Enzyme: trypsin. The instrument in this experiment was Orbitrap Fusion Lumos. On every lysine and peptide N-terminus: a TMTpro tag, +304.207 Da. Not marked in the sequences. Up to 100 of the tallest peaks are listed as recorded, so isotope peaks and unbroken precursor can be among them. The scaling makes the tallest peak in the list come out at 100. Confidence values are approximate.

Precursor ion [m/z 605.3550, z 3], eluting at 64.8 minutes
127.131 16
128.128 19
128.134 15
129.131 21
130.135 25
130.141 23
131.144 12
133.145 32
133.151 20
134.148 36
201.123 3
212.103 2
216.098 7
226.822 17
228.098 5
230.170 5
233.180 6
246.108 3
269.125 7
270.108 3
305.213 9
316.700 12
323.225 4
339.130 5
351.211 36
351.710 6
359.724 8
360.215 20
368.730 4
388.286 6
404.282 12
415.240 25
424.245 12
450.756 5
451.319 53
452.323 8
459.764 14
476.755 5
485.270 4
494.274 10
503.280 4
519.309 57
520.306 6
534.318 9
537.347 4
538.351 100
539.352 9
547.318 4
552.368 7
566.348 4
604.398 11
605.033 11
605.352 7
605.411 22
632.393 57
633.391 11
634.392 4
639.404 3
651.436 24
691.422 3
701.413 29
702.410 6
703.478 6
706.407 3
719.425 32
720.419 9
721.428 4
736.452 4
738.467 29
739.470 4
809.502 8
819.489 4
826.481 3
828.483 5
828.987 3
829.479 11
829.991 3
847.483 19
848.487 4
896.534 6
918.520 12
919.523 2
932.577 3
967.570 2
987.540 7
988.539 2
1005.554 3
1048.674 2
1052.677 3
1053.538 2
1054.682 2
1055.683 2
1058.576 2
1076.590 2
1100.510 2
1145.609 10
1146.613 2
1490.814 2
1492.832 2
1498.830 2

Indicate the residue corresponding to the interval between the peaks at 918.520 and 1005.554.
The peaks are 87.034 apart, matching serine (S) with residue mass 87.032.

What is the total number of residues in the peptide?
The peptide is 12 residues long.

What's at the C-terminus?
Lysine [K].

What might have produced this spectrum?
1. VDLSQASASLSK [0.99]

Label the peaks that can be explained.
127.13 -> reporter ion; 128.13 -> reporter ion; 128.13 -> reporter ion; 129.13 -> reporter ion; 130.14 -> reporter ion; 130.14 -> reporter ion; 131.14 -> reporter ion; 133.15 -> reporter ion; 133.15 -> reporter ion; 134.15 -> reporter ion; 201.12 -> int LS; 216.10 -> int SQ; 228.10 -> int SAS-18; 246.11 -> int SAS; 305.21 -> intact tag; 404.28 -> b1; 451.32 -> y1; 452.32 -> y1 13C; 519.31 -> b2; 538.35 -> y2; 539.35 -> y2 13C; 605.35 -> prec^3; 632.39 -> b3; 633.39 -> b3 13C; 634.39 -> b3 13C2; 651.44 -> y3; 701.41 -> b4-18; 719.43 -> b4; 738.47 -> y4; 739.47 -> y4 13C; 809.50 -> y5; 819.49 -> a5; 829.48 -> b5-18; 847.48 -> b5; 848.49 -> b5 13C; 896.53 -> y6; 918.52 -> b6; 919.52 -> b6 13C; 967.57 -> y7; 987.54 -> b7-18; 988.54 -> b7-18 13C; 1005.55 -> b7; 1058.58 -> b8-18; 1076.59 -> b8; 1145.61 -> b9-18; 1146.61 -> b9-18 13C

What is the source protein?
FecR protein domain-containing protein (Bd1118, Q6MNW2), residues 147 to 158.